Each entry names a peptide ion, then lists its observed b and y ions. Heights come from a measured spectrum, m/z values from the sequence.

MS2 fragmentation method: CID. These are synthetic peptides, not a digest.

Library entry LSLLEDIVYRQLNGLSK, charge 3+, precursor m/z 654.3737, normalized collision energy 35
201.123	3	b2
234.145	1	y2
314.207	4	b3
316.192	1	y6(2+)
347.229	1	y3
380.222	1	y7(2+)
404.250	1	y4
427.292	3	b4
458.272	3	y8(2+)
518.293	2	y5
539.804	9	y9(2+)
556.334	2	b5
589.338	5	y10(2+)
631.377	1	y6
645.880	4	y11(2+)
665.872	2	b11(2+)
671.361	1	b6
703.394	19	y12(2+)
722.414	1	b12(2+)
759.436	4	y7
767.915	73	y13(2+)
779.435	1	b13(2+)
784.445	1	b7
807.946	1	b14(2+)
824.457	70	y14(2+)
864.488	1	b15(2+)
880.999	100	y15(2+)
883.513	4	b8
908.004	1	b16(2+)
924.515	35	y16(2+)
1046.577	1	b9
1202.678	1	b10
1290.753	1	y11
1330.737	1	b11

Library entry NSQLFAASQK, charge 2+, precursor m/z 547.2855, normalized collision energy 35
202.082	9	b2
252.642	1	y5(2+)
275.171	3	y2
326.177	1	y6(2+)
330.141	31	b3
362.203	63	y3
382.719	1	y7(2+)
433.241	36	y4
443.225	50	b4
446.748	17	y8(2+)
490.264	16	y9(2+)
504.278	53	y5
590.293	21	b5
651.346	100	y6
661.330	16	b6
732.367	27	b7
764.430	76	y7
819.400	4	b8
892.489	36	y8
947.458	6	b9
979.521	1	y9

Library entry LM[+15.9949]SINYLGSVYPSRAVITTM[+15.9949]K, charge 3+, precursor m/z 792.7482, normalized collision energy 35
261.127	19	b2
294.148	1	y2
305.167	1	y5(2+)
348.159	6	b3
390.220	1	y7(2+)
395.196	1	y3
461.243	5	b4
496.244	6	y4
560.313	28	y10(2+)
575.286	6	b5
609.328	7	y5
641.845	35	y11(2+)
691.379	7	y12(2+)
708.396	5	y6
734.895	19	y13(2+)
738.349	12	b6
763.406	100	y14(2+)
779.433	7	y7
799.406	1	b14(2+)
819.948	73	y15(2+)
834.924	6	b15(2+)
851.433	8	b7
901.479	49	y16(2+)
935.534	1	y8
941.001	7	b17(2+)
991.524	2	b18(2+)
995.487	3	b9
1042.048	2	b19(2+)
1094.555	3	b10
1119.619	4	y10
1132.077	6	y20(2+)
1257.618	7	b11
1282.682	2	y11
1668.841	1	b15

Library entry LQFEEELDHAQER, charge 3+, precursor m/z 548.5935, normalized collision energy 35
175.119	2	y1
242.150	96	b2
304.162	2	y2
320.662	8	y5(2+)
378.175	4	y6(2+)
389.218	12	b3
432.220	4	y3
434.717	12	y7(2+)
499.239	21	y8(2+)
503.257	8	y4
518.261	5	b4
563.760	36	y9(2+)
571.262	2	b9(2+)
628.281	100	y10(2+)
640.316	6	y5
647.304	3	b5
670.810	1	b11(2+)
735.331	3	b12(2+)
755.343	6	y6
765.845	64	y12(2+)
776.346	2	b6
868.427	5	y7
889.430	1	b7
997.470	2	y8
1004.457	2	b8
1126.512	1	y9
1212.553	1	b10
1340.612	1	b11

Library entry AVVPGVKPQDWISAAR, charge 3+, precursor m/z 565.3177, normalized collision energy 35
171.113	2	b2
175.119	1	y1
246.156	1	y2
259.158	1	y5(2+)
270.181	9	b3
317.193	1	y3
326.213	1	b7(2+)
367.234	1	b4
374.739	1	b8(2+)
404.225	2	y4
409.711	1	y7(2+)
424.255	1	b5
496.282	1	b10(2+)
517.309	1	y5
522.267	1	y9(2+)
523.324	1	b6
589.322	2	b11(2+)
635.849	1	y11(2+)
645.864	3	b12(2+)
651.419	1	b7
664.359	1	y12(2+)
703.389	1	y6
712.886	100	y13(2+)
724.898	1	b14(2+)
760.417	1	b15(2+)
762.420	6	y14(2+)
811.954	1	y15(2+)
818.416	1	y7
876.530	1	b9
946.474	1	y8
991.557	1	b10
1043.527	1	y9
1177.636	1	b11

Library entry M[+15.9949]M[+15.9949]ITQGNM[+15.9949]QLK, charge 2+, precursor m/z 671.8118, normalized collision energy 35
260.197	4	y2
295.078	31	b2
325.171	1	y5(2+)
353.681	1	y6(2+)
388.255	5	y3
408.162	26	b3
468.234	1	y8(2+)
509.210	17	b4
524.776	2	y9(2+)
535.291	9	y4
637.268	15	b5
649.334	11	y5
694.290	2	b6
706.355	58	y6
808.333	4	b7
834.414	33	y7
935.461	100	y8
955.368	4	b8
1048.546	42	y9
1083.427	5	b9
1195.581	2	y10
1196.511	13	b10

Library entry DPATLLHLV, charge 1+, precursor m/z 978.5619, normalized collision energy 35
284.124	1	b3
368.229	10	y3
385.172	1	b4
481.313	4	y4
498.256	3	b5
594.397	3	y5
611.340	15	b6
695.445	6	y6
748.399	41	b7
766.482	5	y7
861.483	100	b8
863.535	80	y8

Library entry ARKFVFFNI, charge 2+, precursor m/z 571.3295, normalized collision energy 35
228.146	10	b2
246.145	32	y2
252.158	1	b4(2+)
356.240	9	b3
375.227	6	b6(2+)
393.213	21	y3
448.761	63	b7(2+)
503.309	17	b4
505.782	62	b8(2+)
540.282	55	y4
602.377	73	b5
639.350	5	y5
749.446	68	b6
786.419	4	y6
896.514	100	b7
914.513	8	y7
1010.557	5	b8

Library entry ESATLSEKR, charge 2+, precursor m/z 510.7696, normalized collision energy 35
175.119	3	y1
217.082	1	b2
303.214	6	y2
316.690	1	y5(2+)
367.214	5	y6(2+)
389.167	1	b4
402.732	2	y7(2+)
423.714	1	b8(2+)
446.248	7	y8(2+)
502.251	100	b5
519.289	3	y4
589.283	1	b6
632.373	3	y5
718.325	1	b7
733.420	2	y6
804.457	1	y7
846.420	1	b8
891.489	1	y8

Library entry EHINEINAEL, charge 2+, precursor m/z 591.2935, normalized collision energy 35
261.145	7	y2
267.109	1	b2
312.143	1	b5(2+)
332.182	5	y3
368.685	1	b6(2+)
380.193	2	b3
425.706	3	b7(2+)
446.225	12	y4
461.225	19	b8(2+)
494.236	4	b4
525.746	100	b9(2+)
559.309	8	y5
623.278	8	b5
688.351	1	y6
736.362	30	b6
802.394	1	y7
850.405	16	b7
915.478	1	y8
921.442	28	b8
1050.485	17	b9
1052.537	1	y9